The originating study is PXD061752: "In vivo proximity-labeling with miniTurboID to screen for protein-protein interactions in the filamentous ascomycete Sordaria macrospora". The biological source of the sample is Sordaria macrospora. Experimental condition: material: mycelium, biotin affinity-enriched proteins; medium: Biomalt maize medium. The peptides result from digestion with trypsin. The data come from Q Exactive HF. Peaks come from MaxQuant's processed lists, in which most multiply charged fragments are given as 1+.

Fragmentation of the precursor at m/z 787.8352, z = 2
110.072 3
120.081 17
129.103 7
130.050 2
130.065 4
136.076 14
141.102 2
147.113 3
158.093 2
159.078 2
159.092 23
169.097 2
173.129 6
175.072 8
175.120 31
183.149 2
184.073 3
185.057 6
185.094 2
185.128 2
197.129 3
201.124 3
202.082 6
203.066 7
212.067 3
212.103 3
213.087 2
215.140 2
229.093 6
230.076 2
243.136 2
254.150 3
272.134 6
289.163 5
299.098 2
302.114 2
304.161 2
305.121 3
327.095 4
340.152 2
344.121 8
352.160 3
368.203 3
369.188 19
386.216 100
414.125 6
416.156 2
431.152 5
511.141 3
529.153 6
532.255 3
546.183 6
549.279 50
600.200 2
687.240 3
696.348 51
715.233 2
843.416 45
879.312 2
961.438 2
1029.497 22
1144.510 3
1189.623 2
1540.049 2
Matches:
* DSNNDWFFYPNR: confident, 99%
Mass error: -1.8 ppm
Intensity explained: 84%
Bonds covered: 9 of 11
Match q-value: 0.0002
Source protein: Dolichyl-phosphate-mannose--protein mannosyltransferase (SMACR_02375, A0A8S8ZR10)
Protein positions: 387-398
Species: Sordaria macrospora
Order taken from the database: D1-S2
Fragment assignments:
110.072 3 unknown
120.081 17 immonium F
129.103 7 unknown
130.050 2 unknown
130.065 4 unknown
136.076 14 immonium Y
141.102 2 unknown
147.113 3 unknown
158.093 2 y1-NH3+
159.078 2 unknown
159.092 23 immonium W
169.097 2 unknown
173.129 6 unknown
175.072 8 a2+
175.120 31 y1+
183.149 2 unknown
184.073 3 int SN-H2O
185.057 6 b2-H2O+
185.094 2 unknown
185.128 2 unknown
197.129 3 unknown
201.124 3 unknown
202.082 6 int SN
203.066 7 b2+
212.067 3 unknown
212.103 3 int PN
213.087 2 unknown
215.140 2 unknown
229.093 6 int NN
230.076 2 int ND
243.136 2 unknown
254.150 3 unknown
272.134 6 y2-NH3+
289.163 5 y2+
299.098 2 b3-H2O+
302.114 2 int DW
304.161 2 unknown
305.121 3 unknown
327.095 4 unknown
340.152 2 unknown
344.121 8 int NND
352.160 3 unknown
368.203 3 y3-H2O+
369.188 19 y3-NH3+
386.216 100 y3+
414.125 6 b4-NH3+
416.156 2 int NDW
431.152 5 b4+
511.141 3 unknown
529.153 6 b5-NH3+
532.255 3 y4-NH3+
546.183 6 b5+
549.279 50 y4+
600.200 2 unknown
687.240 3 unknown
696.348 51 y5+
715.233 2 b6-NH3+
843.416 45 y6+
879.312 2 unknown
961.438 2 unknown
1029.497 22 y7+
1144.510 3 unknown
1189.623 2 unknown
1540.049 2 unknown